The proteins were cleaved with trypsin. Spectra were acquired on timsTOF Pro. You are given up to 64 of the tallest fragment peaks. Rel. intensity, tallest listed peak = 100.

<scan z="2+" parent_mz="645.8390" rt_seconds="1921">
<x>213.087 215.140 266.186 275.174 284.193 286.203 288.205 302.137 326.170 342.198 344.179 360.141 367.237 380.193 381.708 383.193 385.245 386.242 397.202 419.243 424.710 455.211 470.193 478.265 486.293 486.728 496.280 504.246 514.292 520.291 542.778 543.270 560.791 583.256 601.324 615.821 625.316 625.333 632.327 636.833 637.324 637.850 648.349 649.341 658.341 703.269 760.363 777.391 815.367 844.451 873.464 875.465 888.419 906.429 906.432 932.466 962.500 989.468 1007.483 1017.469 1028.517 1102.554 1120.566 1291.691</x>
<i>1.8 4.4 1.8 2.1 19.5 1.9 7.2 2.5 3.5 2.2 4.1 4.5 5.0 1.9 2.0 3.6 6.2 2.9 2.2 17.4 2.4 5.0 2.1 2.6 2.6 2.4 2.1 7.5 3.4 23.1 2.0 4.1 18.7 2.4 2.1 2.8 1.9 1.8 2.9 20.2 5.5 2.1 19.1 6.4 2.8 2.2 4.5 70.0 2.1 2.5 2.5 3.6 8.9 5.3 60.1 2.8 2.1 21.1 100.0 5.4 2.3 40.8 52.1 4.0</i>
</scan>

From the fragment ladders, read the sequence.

The precursor at m/z 645.8390, charge 2+, has a neutral mass of 1289.663 Da.

The y ions, taken from the C-terminus, build up from water plus a proton (19.018):
y2 288.205: +269.187 = a gap consistent with L/I + R
y3 419.243: +131.038 = M
y4 520.291: +101.048 = T
y5 648.349: +128.058 = Q
y6 777.391: +129.042 = E
y7 906.432: +129.041 = E
y8 1007.483: +101.051 = T
y9 1120.566: +113.083 = L/I
From the final y ion to the whole peptide (MH+): 170.10 = a gap consistent with A + V, or G + L/I

Here is the b series, read from the N-terminus and starting from a proton (1.007):
b 284.193: +283.186 = a stretch that the mass alone does not identify
b 385.245: +101.052 = T
b 514.292: +129.047 = E

Combined: [gap 170.10]LTEEQTM[gap 269.187]. These steps give only the mass of each gap. L = Leu or Ile.

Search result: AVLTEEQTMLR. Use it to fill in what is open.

Gap 170.10 -> AV (170.106)
Gap 269.187 -> LR (269.185)
Peptide mass: 1289.665 Da (calculated).

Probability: 0.99
Annotated peaks: {"215.140": "int. LT", "266.186": "b(3)-H2O", "284.193": "b(3)", "288.205": "y(2)", "326.170": "int. LTE-H2O", "344.179": "int. LTE", "360.141": "int. TEE", "367.237": "b(4)-H2O", "380.193": "y(6)-H2O++", "385.245": "b(4)", "419.243": "y(3)", "486.293": "a(5)", "496.280": "b(5)-H2O", "504.246": "y(8)++", "514.292": "b(5)", "520.291": "y(4)", "560.791": "y(9)++", "625.316": "b(6)-H2O", "636.833": "p-H2O++", "637.324": "p-NH3++", "648.349": "y(5)", "760.363": "y(6)-NH3", "777.391": "y(6)", "888.419": "y(7)-H2O", "906.432": "y(7)", "989.468": "y(8)-H2O", "1007.483": "y(8)", "1102.554": "y(9)-H2O", "1120.566": "y(9)"}